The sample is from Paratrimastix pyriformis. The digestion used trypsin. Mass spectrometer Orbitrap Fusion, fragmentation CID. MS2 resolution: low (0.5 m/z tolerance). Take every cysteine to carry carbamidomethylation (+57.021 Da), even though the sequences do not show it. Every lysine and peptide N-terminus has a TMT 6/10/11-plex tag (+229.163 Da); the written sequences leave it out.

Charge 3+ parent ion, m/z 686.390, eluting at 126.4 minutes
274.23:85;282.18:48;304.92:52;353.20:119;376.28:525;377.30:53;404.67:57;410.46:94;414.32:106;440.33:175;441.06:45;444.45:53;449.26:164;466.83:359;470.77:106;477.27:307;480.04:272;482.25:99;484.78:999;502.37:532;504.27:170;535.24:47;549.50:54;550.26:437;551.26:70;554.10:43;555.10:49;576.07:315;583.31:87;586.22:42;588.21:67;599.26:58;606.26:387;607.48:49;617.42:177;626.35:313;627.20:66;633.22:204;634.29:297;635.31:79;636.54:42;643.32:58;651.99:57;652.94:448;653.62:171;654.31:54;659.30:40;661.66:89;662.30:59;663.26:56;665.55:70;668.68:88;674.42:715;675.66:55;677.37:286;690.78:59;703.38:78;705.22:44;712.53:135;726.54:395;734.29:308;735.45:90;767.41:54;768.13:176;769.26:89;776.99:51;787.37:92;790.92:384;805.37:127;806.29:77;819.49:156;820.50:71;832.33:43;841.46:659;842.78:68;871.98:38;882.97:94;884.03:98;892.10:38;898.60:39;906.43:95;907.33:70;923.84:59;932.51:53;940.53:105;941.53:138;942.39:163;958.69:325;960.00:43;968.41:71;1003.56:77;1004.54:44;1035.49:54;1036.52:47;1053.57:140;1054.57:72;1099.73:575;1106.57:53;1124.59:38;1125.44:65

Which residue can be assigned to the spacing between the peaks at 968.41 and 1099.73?
The observed gap, 131.32, agrees with the residue mass of methionine (M), 131.04.

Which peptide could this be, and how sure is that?
AIPPMSAAMPALAETK
Estimated confidence: 0.99
Competing matches: none close

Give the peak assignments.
{"y1": 376.28, "y1 isotope": 377.30, "b2": 414.32, "y2": 477.27, "y7^2": 480.04, "b8^2": 484.78, "b9^2": 550.26, "y3": 606.26, "b11^2": 634.29, "y4": 677.37, "b13^2": 726.54, "b14^2": 790.92, "b15^2": 841.46, "y7-17": 941.53, "y7": 958.69, "b8": 968.41, "b9": 1099.73}

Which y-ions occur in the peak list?
y1, y2, y3, y4 and y7.